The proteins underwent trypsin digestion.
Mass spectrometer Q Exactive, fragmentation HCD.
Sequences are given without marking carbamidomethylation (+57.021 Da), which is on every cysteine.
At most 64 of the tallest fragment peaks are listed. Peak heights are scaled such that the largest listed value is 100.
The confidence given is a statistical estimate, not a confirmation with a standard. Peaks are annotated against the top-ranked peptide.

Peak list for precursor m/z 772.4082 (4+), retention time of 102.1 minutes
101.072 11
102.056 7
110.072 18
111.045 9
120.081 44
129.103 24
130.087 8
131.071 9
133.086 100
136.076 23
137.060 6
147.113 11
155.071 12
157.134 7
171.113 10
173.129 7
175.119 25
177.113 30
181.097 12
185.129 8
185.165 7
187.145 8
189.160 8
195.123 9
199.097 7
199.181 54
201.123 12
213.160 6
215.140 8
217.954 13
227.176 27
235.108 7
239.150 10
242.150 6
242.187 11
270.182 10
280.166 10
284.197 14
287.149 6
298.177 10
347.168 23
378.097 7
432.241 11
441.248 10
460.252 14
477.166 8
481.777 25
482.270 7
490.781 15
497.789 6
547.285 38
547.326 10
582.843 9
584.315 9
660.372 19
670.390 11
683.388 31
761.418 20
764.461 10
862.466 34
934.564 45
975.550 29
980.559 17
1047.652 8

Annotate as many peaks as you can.
| m/z | ion |
|---|---|
| 101.072 | imm(Q) |
| 175.119 | y1 |
| 242.150 | ALG internal |
| 280.166 | VPT-H2O internal |
| 284.197 | VLA internal |
| 298.177 | VPT internal |
| 347.168 | y3 |
| 378.097 | DM(ox)D internal |
| 432.241 | b7-H2O 2+ |
| 441.248 | b7 2+ |
| 460.252 | y4 |
| 477.166 | DVDM(ox) internal |
| 481.777 | b8-H2O 2+ |
| 482.270 | b8-NH3 2+ |
| 490.781 | b8 2+ |
| 547.285 | y5 |
| 547.326 | b9 2+ |
| 582.843 | b10 2+ |
| 584.315 | b4 |
| 660.372 | y6 |
| 683.388 | b5 |
| 761.418 | y7 |
| 862.466 | y8 |
| 975.550 | y9 |
| 980.559 | b8 |

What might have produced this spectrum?
K(gg)QNVVPTVLALGSDVDM(ox)DVLTTLSLGDR (99%)

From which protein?
Collagen alpha-2(VI) chain (COL6A2, P12110), residues 966 to 993.

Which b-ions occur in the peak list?
b4, b5, b7, b8, b9 and b10.